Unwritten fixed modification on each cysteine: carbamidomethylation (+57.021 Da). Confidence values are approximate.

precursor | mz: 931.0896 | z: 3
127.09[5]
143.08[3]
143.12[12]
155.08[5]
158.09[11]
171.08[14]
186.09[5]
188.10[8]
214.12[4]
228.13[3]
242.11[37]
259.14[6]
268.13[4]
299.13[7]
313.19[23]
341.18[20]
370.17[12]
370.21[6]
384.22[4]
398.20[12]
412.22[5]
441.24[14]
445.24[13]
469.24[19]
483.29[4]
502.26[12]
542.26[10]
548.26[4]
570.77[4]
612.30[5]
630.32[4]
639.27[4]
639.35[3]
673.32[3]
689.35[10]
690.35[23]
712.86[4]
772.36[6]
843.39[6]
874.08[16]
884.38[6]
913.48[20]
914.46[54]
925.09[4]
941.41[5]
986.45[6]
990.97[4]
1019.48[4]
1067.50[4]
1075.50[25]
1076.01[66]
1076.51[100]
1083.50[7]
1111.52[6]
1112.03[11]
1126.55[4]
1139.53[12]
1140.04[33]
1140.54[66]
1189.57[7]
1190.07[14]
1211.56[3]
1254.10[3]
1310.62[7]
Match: QGP(ox)SGASGERGPP(ox)GPM(ox)GPP(ox)GLAGPP(ox)GESGR [0.10] / QGP(ox)SGASGERGPP(ox)GP(ox)MGPP(ox)GLAGPP(ox)GESGR [0.10] / QGP(ox)SGASGERGP(ox)P(ox)GPMGPP(ox)GLAGPP(ox)GESGR [0.05]
Neutral mass: 2790.247 Da
Annotated peaks for the leading candidate:
| m/z | ion |
|---|---|
| 1139.53 | y24^2 |
| 158.09 | a2 |
| 299.13 | b3 |
| 772.36 | y8 |
| 843.39 | y9 |
| 186.09 | b2 |
| 612.30 | y13^2 |
| 925.09 | precursor-18^3 |
| 1067.50 | y22^2 |
| 1126.55 | y12 |

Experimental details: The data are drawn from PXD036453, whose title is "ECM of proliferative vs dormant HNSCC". Species in the dataset: Homo sapiens and Mus musculus. Conditions of this sample: strain: HEp3; material: tumor xenograft; health: head and neck squamous cell carcinoma; tumor state: proliferative; extract: decellularized ECM-enriched insoluble fraction. The peptides come from proteins digested with trypsin. What were the spectra measured on? LTQ Orbitrap Velos.